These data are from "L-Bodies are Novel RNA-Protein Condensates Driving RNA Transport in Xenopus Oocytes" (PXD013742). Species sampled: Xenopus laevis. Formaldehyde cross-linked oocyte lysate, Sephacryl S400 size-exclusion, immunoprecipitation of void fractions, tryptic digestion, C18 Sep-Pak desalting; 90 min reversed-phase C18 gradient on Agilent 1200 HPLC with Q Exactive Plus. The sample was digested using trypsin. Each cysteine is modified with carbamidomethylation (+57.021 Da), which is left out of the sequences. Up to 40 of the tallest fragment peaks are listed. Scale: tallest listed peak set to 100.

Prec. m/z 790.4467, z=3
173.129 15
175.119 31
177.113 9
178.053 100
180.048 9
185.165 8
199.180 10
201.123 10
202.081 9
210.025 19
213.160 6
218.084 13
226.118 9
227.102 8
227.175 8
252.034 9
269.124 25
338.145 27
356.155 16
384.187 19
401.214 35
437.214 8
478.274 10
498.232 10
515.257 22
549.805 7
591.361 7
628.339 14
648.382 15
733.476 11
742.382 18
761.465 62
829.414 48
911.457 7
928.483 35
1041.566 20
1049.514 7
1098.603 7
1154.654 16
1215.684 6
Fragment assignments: 761.47 (b8); 829.41 (y7); 401.21 (y3); 928.48 (y8); 175.12 (y1); 269.12 (int(PGN)); 515.26 (y4); 1041.57 (y9); 384.19 (y3-NH3); 742.38 (y6); 356.16 (int(PGNS)); 1154.65 (y10); 648.38 (b7); 628.34 (y5); 478.27 (b5); 199.18 (int(LL-CO)); 498.23 (y4-NH3); 202.08 (int(NS)); 227.10 (int(PE)); 227.18 (int(LL)); 185.17 (int(VL-CO)); 549.81 (b12-H2O^2+); 1098.60 (b12-H2O); 591.36 (b6); 911.46 (y8-NH3); 213.16 (int(VL)); 1215.68 (b13)
Ranking: {"LGIHGLGIPGNSVLLVSNLNPER": 0.99}
Modifications: none
Intensity explained: 66%
Backbone bonds with an ion: 13 of 22
Order not shown by the fragments: L1-G5, P9-V13, P21-E22